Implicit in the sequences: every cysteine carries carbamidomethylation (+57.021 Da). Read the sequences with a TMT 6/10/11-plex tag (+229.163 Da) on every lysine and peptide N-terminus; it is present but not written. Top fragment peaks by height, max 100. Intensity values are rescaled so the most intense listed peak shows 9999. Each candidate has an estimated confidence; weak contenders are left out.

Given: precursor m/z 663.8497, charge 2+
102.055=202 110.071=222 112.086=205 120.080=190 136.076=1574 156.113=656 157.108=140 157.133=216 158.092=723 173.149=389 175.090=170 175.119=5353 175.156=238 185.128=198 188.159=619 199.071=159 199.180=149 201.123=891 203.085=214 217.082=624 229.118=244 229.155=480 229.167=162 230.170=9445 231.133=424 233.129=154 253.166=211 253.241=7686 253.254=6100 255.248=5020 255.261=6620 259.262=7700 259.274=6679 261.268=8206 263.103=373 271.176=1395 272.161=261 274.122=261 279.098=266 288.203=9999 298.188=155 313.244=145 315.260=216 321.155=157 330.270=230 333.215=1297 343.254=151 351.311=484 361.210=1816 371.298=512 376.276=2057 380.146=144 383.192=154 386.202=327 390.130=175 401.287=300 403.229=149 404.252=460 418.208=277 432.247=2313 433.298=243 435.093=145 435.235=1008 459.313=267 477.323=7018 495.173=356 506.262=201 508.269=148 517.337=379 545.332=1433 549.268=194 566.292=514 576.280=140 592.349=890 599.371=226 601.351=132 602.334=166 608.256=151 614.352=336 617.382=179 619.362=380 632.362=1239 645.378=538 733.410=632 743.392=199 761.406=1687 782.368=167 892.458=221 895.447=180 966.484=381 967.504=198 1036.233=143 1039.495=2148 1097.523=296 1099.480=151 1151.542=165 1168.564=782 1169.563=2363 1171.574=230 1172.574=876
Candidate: MALSEYDIR [very strong, 99%]
Modifications: only the fixed ones | Chemical formula: C55[13C]4H96N13[15N]O18S | Theoretical neutral mass: 1325.6852 Da | Intensity explained: 37% | Cleavages seen: 8 of 8 | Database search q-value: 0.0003 | Protein match: Transmembrane 9 superfamily member (MGAL_10B090382, A0A8B6EG60) | Position in protein: 73-81 | Precursor neutral mass: 1325.685 Da | Order taken from the database: none
Fragment ions: y2+ 288.203; whole tag 230.170; y1+ 175.119; b2+ 432.247; b7+ 1039.495; b1+ 361.210; b5+ 761.406; imm. Y 136.076; b3+ 545.332; y2-NH3+ 271.176; a1+ 333.215; b4+ 632.362; y1-NH3+ 158.092; a5+ 733.410; y4+ 566.292; a2+ 404.252; y8+ 966.484; a3+ 517.337; SEYD internal 495.173; b4-H2O+ 614.352; y3-NH3+ 386.202; ALS internal 272.161; imm. R-NH3 112.086; imm. E 102.055; b5-H2O+ 743.392; y4-NH3+ 549.268; y7+ 895.447; y6+ 782.368; y3+ 403.229; SEY internal 380.146; y1-H2O+ 157.108

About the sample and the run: Organism: Mytilus galloprovincialis. Experimental condition: material: oocytes; multiplexed conditions: seawater control, DMSO 1.5 M, ethylene glycol 1.5 M, each cryoprotectant with flash freezing or monitored slow freezing; fraction: 3. The digestion used trypsin. The experiment used LTQ Orbitrap Elite as its mass spectrometer.